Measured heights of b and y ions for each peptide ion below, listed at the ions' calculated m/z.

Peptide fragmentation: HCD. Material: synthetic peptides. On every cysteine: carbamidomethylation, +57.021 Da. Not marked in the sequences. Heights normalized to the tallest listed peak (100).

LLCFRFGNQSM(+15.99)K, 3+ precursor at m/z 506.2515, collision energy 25
227.175  10 "b2"
387.206  2 "b3"
492.240  1 "y8++"
565.774  12 "y9++"
645.790  100 "y10++"
702.332  27 "y11++"

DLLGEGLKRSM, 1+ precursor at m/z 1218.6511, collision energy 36
229.118  7 "b2"
342.202  5 "b3"
393.191  10 "y3"
399.224  5 "b4"
521.286  6 "y4"
528.266  1 "b5"
585.288  12 "b6"
634.370  3 "y5"
691.392  57 "y6"
698.372  4 "b7"
820.435  3 "y7"
877.456  6 "y8"
982.568  17 "b9"
990.540  5 "y9"
1069.600  6 "b10"
1103.624  100 "y10"

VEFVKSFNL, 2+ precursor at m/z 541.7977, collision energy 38
132.102  13 "y1"
229.118  100 "b2"
246.145  12 "y2"
376.187  31 "b3"
393.213  3 "y3"
475.255  4 "b4"
480.245  1 "y4"
608.340  38 "y5"
690.382  6 "b6"
707.409  12 "y6"
837.451  4 "b7"
854.477  12 "y7"
983.520  3 "y8"

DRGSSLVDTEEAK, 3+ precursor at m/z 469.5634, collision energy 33
147.113  9 "y1"
218.150  17 "y2"
272.135  2 "b2"
289.145  1 "y5++"
347.193  8 "y3"
416.189  3 "b4"
476.235  11 "y4"
503.221  49 "b5"
577.283  26 "y5"
616.305  100 "b6"
692.310  63 "y6"
715.373  6 "b7"
791.378  16 "y7"
830.400  4 "b8"

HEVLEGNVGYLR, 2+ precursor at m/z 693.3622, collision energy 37
175.119  41 "y1"
267.109  100 "b2"
288.203  4 "y2"
366.177  27 "b3"
451.266  6 "y3"
479.261  5 "b4"
508.288  8 "y4"
607.356  6 "y5"
608.304  2 "b5"
721.399  4 "y6"
778.421  42 "y7"
907.463  36 "y8"
935.458  2 "b9"
1020.547  53 "y9"
1119.616  78 "y10"
1248.658  45 "y11"

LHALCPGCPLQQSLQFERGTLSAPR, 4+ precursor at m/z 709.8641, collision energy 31
172.108  14 "y3++"
175.119  8 "y1"
251.150  17 "b2"
272.172  5 "y2"
298.155  3 "b5++"
322.187  17 "b3"
343.209  3 "y3"
346.681  3 "b6++"
375.192  11 "b7++"
429.251  3 "y8++"
430.241  3 "y4"
435.271  13 "b4"
455.207  11 "b8++"
493.773  5 "y9++"
503.733  5 "b9++"
560.276  3 "b10++"
567.307  32 "y10++"
573.304  2 "y15+++"
595.302  62 "b5"
624.305  3 "b11++"
631.336  16 "y11++"
643.350  29 "y17+++"
644.373  8 "y6"
687.878  14 "y12++"
696.693  5 "y18+++"
731.394  59 "y13++"
748.051  5 "y20+++"
749.376  25 "b7"
795.423  79 "y14++"
801.395  2 "y21+++"
859.453  100 "y15++"
908.455  2 "y24+++"
909.407  41 "b8"
915.995  24 "y16++"
964.521  100 "y17++"
990.477  5 "b17++"
1044.536  5 "y18++"
1073.047  2 "y19++"
1119.544  5 "b10"
1121.573  3 "y20++"
1247.602  2 "b11"

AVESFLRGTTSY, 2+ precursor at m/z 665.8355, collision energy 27
171.113  66 "b2"
182.081  36 "y1"
269.113  44 "y2"
300.155  16 "b3"
370.161  9 "y3"
387.187  8 "b4"
471.209  1 "y4"
472.745  2 "y8++"
528.230  2 "y5"
534.256  2 "b5"
580.783  5 "y10++"
647.340  2 "b6"
684.331  27 "y6"
797.415  42 "y7"
803.441  16 "b7"
860.462  4 "b8"
944.484  33 "y8"
961.510  27 "b9"
1031.516  73 "y9"
1062.558  29 "b10"
1149.590  17 "b11"
1160.558  100 "y10"

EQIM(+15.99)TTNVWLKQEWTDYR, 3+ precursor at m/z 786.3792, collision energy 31
175.119  9 "y1"
227.108  4 "y3++"
258.108  29 "b2"
338.182  100 "y2"
371.193  4 "b3"
453.209  3 "y3"
554.257  13 "y4"
563.270  14 "y8++"
619.812  4 "y9++"
712.852  10 "y10++"
740.336  22 "y5"
762.386  5 "y11++"
819.407  10 "y12++"
869.379  17 "y6"
869.931  14 "y13++"
920.455  26 "y14++"
933.435  3 "b8"
993.973  16 "y15++"
997.437  35 "y7"
1050.515  7 "y16++"
1125.532  30 "y8"
1238.616  18 "y9"
1424.696  20 "y10"
1523.764  3 "y11"
1839.902  2 "y14"

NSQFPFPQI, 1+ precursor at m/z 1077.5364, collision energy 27
260.160  2 "y2"
330.141  17 "b3"
357.213  100 "y3"
477.209  19 "b4"
504.282  6 "y4"
574.262  8 "b5"
601.334  58 "y5"
721.330  11 "b6"
748.403  18 "y6"
876.461  1 "y7"
946.442  3 "b8"